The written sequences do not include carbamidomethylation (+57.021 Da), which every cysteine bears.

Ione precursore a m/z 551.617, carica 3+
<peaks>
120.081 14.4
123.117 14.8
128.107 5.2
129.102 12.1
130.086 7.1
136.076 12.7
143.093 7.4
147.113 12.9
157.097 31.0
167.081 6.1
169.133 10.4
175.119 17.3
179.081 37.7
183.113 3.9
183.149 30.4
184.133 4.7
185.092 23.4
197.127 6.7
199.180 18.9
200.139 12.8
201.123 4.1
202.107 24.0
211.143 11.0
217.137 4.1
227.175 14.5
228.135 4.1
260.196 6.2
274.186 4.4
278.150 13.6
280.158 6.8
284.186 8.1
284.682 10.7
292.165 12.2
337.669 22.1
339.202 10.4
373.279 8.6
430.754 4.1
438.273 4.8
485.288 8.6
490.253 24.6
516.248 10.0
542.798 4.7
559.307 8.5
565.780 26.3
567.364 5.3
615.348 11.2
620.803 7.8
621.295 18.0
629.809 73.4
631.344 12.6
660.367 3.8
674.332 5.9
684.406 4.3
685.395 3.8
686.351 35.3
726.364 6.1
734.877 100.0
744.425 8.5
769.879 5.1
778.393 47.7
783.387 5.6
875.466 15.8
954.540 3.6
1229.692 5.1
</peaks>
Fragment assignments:
y1	175.119
y3^2+	202.107
y4	559.307
y4^2+	280.158
y5	674.332
y5^2+	337.669
y8^2+	516.248
y9^2+	565.780
y10^2+	629.809
y11^2+	686.351
y12^2+	734.877
y12^3+	490.253
y13^2+	778.393
b2	185.092
y10-18^2+	620.803
y10-17^2+	621.295
y12-17^2+	726.364
y13-17^2+	769.879
b2-18	167.081
a2	157.097
internal-PI-28	183.149
internal-QV-28	200.139
internal-PI	211.143
internal-QV	228.135
internal-PIQ	339.202
internal-PIQV	438.273
Matches:
- PSPIQVIEDDRNNR	0.99
Modified residues: none
Calculated mass: 1651.8278 Da
Explained intensity: 62%
Source protein: SEC24 homolog C, COPII coat complex component (Sec24c, G3X972)
Location: 329-342
Precursor neutral mass: 1651.829 Da
Peptide ends: one end was not made by the enzyme
Residues whose order the peaks leave open: I7-D9

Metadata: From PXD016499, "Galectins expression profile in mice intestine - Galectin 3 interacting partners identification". Derived from Mus musculus. Digested with trypsin. Precursors were fragmented using HCD.